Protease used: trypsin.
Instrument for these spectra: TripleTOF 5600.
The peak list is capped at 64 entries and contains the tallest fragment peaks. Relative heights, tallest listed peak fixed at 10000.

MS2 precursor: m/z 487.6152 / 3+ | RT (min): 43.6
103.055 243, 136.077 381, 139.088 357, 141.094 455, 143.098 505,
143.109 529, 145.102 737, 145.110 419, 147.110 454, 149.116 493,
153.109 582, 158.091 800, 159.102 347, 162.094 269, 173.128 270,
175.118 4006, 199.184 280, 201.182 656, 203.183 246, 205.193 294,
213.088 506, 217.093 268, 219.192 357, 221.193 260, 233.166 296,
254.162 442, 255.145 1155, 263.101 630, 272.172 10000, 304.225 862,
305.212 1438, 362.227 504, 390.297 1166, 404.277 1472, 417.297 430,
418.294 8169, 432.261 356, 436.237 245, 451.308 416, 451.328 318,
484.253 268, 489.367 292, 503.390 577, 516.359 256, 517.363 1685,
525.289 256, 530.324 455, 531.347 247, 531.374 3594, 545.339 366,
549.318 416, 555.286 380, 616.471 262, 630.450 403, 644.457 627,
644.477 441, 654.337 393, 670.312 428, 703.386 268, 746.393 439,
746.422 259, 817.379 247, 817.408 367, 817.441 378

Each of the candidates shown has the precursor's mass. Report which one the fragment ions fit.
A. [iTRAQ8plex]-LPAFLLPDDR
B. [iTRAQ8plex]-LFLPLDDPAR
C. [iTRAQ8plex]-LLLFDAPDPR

[iTRAQ8plex]-LLLFDAPDPR, listed as C. In terms of matched b and y ions, the counts are 2 for A, 2 for B and 9 for C.

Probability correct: 0.99
What each peak is:
- y1 +R, 175.118
- y2 +P, 272.172
- y4 +PD, 484.253
- y5 +A, 555.286
- y6 +D, 670.312
- y7 +F, 817.379
- b1 +[iTRAQ8plex]-L, 418.294
- b2 +L, 531.374
- b3 +L, 644.457
- y1-NH3, 158.091
- y2-H2O, 254.162
- y2-NH3, 255.145
- a1, 390.297
- a3, 616.471
- int. FD, 263.101
- whole tag, 305.212